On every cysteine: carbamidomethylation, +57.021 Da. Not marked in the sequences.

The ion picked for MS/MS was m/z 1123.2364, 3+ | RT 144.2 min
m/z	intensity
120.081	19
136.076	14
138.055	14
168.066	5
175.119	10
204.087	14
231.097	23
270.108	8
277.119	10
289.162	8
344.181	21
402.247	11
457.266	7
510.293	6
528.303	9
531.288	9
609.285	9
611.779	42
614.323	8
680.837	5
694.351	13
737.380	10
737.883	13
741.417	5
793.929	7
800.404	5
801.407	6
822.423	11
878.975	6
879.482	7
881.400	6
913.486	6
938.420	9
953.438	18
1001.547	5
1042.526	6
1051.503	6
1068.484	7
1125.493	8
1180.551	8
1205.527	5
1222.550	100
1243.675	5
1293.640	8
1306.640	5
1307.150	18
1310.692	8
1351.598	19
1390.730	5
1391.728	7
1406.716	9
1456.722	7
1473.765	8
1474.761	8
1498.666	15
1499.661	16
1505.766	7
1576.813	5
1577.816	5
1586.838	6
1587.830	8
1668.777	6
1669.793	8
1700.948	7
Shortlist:
* TELLALDPSRVDYLLGLFEPGDMQYELNR: firm
PTMs: none
Elemental formula: C151H235N37O48S
Calculated mass: 3366.6806 Da
Bond coverage: 22 of 28
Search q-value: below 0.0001
Assignments: 120.08 = imm F, 136.08 = imm Y, 175.12 = y1, 231.10 = b2, 270.11 = internal PGD, 277.12 = internal FE, 289.16 = y2, 344.18 = b3, 402.25 = y3, 457.27 = b4, 510.29 = b5-H2O, 528.30 = b5, 531.29 = y4, 611.78 = y10 2+, 694.35 = y5, 737.38 = b13 2+, 737.88 = b13 2+ 13C, 793.93 = b14 2+, 822.42 = y6, 878.98 = b16 2+, 879.48 = b16 2+ 13C, 953.44 = y7, 1068.48 = y8, 1125.49 = y9, 1205.53 = y10-NH3, 1222.55 = y10, 1306.64 = y22 2+, 1310.69 = b12, 1351.60 = y11, 1456.72 = b13-NH3, 1473.77 = b13, 1474.76 = b13 13C, 1498.67 = y12, 1499.66 = y12 13C, 1586.84 = b14, 1587.83 = b14 13C, 1668.78 = y14, 1669.79 = y14 13C

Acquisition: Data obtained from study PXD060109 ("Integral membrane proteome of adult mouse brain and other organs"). The sample was sourced from Mus musculus. Label-free quantitative proteomics of integral membrane fractions from brain and other organs of adult wild-type mice, used to compare the abundance of calcium transport systems (PMCA, NCX, SERCA) across tissues. There is one run per tissue. The enzyme used for digestion was trypsin.